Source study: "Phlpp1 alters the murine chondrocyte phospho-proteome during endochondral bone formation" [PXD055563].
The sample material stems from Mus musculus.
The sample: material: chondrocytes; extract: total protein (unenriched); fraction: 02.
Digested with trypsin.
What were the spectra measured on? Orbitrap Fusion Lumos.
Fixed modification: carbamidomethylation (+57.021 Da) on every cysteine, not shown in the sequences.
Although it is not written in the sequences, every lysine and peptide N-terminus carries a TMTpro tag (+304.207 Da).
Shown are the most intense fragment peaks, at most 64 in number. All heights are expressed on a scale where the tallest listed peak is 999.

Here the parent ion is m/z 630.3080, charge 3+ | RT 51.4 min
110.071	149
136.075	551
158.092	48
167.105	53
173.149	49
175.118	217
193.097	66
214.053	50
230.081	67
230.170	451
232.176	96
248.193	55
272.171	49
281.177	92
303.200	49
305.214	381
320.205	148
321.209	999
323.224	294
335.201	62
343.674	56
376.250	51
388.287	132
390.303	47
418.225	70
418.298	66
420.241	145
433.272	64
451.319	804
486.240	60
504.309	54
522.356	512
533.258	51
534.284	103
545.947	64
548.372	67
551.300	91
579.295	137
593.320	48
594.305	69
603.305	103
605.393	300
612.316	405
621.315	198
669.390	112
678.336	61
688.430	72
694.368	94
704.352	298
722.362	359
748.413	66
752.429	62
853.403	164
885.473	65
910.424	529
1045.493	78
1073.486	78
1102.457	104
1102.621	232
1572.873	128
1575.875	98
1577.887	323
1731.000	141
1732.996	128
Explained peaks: 451.32 = y1 +K, 522.36 = y2 +A, 669.39 = y3 +M(+15.99), 335.20 = y3^2, 420.24 = b1 +D, 534.28 = b2 +N, 621.32 = b3 +S, 722.36 = b4 +T, 853.40 = b5 +M, 910.42 = b6 +G, 1073.49 = b7 +Y, 605.39 = y3-CH4SO, 303.20 = y3-CH4SO^2, 752.43 = y4-CH4SO, 603.31 = b3-H2O, 704.35 = b4-H2O, 593.32 = a3, 694.37 = a4, 1045.49 = a7, 136.08 = Imm-Y, 305.21 = tag ion
Best match: DNSTMGYM(+15.99)M(+15.99)AK
Match probability: 0.99
Modifications: oxidation on M8 and oxidation on M9
Molecular formula: C66[13C]14H131N15[15N]4O26S3
Mass error: -0.2 ppm
Share of listed intensity explained: 47%
Cleavages seen: 10 of 10
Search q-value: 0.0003
Protein match: Heat shock protein HSP 90-beta (Hsp90ab1, P11499)
Residues: 613-623
Protein's organism: Mus musculus